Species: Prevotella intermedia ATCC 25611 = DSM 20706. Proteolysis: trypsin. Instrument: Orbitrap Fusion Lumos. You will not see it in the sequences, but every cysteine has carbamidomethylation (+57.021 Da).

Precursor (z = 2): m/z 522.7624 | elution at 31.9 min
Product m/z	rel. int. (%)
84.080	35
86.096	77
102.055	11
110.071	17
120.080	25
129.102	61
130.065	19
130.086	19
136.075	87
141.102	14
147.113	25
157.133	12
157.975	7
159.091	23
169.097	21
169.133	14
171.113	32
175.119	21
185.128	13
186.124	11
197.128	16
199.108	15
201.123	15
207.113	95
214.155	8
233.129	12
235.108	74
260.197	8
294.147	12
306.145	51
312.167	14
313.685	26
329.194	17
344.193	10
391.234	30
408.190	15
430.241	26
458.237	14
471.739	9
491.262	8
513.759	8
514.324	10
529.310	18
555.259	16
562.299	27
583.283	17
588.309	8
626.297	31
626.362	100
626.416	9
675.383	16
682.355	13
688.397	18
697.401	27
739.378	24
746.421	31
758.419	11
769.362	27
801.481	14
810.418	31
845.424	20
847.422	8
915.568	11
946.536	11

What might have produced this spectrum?
AYALAFNM[+15.9949]K [99%]

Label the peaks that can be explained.
imm(K-17) 84.08
imm(L/I) 86.10
imm(F) 120.08
y1-18 129.10
y1-17 130.09
imm(Y) 136.08
y1 147.11
a2 207.11
b2 235.11
y2 294.15
b3 306.15
y3-64 344.19
y3 408.19
y4-64 491.26
parent-18^2+ 513.76
y4 555.26
y5-64 562.30
y5 626.30
y6-64 675.38
y6 739.38
y7-64 746.42
y7 810.42
Likely also present: GKGDPAGWVAPVTPGR, 3+, precursor 522.28. Ions: y1 175.12, b2 186.12, y3 329.19, y4 430.24, y5 529.31, b7 583.28, y6 626.36, y7 697.40, b8 769.36